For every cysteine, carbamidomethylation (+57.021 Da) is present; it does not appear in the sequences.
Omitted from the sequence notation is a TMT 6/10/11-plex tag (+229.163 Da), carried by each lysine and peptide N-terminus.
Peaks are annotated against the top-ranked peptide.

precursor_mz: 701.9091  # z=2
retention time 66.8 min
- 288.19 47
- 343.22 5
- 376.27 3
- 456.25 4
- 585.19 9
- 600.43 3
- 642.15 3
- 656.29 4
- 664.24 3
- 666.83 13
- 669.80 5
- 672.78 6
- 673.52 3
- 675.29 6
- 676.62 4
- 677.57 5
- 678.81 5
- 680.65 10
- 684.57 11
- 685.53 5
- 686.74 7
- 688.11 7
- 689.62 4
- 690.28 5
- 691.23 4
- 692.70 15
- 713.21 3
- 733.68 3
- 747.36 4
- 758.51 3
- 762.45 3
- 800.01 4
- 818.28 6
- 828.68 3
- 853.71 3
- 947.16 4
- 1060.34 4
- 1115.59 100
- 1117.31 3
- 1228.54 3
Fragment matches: y2 +IR at 288.19, y6 at 690.28, y7 +G at 747.36, y8 +A at 818.28, y10 +LE at 1060.34, b1 +L at 343.22, b2 +L at 456.25, b3 +E at 585.19, b4 +A at 656.29, b5 +G at 713.21, b9 at 1115.59, b10 +I at 1228.54, precursor-H2O 2+ at 692.70
Match: LLEAGSSLDIR - 99%
Modified residues: only the fixed ones | Chemical formula: C58[13C]4H108N15[15N]O20 | Mass error: +0.4 ppm | Intensity explained: 61% | Bond coverage: 7 of 10 | Measured neutral mass: 1401.804 Da

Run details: Sample source (organism): Mus musculus. Peptides were produced with trypsin as the protease. Fragmented using CID. Low-resolution MS/MS; allow 0.5 m/z on fragment masses.